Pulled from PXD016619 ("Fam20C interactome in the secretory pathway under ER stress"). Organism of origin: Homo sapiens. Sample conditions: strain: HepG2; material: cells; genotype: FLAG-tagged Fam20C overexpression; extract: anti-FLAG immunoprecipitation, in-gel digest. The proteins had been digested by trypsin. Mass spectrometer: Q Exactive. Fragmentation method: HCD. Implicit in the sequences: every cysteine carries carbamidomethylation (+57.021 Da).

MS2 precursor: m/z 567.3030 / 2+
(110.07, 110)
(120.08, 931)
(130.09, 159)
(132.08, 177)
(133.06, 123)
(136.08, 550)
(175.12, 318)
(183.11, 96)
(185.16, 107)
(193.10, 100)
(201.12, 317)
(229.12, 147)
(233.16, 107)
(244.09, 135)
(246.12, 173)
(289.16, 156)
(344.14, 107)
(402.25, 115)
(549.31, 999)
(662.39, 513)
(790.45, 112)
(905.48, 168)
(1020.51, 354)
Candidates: {"LDDQIFLNR": "confident, 99%"}
PTMs: none; Calculated monoisotopic mass: 1132.5877 Da; Error: +3.3 ppm; Intensity explained: 72%; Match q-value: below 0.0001; Protein: Regulatory-associated protein of mTOR (RPTOR, Q8N122); Location: 1013-1021; Species: Homo sapiens; Neutral mass: 1132.591 Da
Ion assignments:
175.12 y1
289.16 y2
402.25 y3
549.31 y4
662.39 y5
790.45 y6
905.48 y7
1020.51 y8
229.12 b2
344.14 b3
201.12 a2
244.09 internal DQ
120.08 immonium F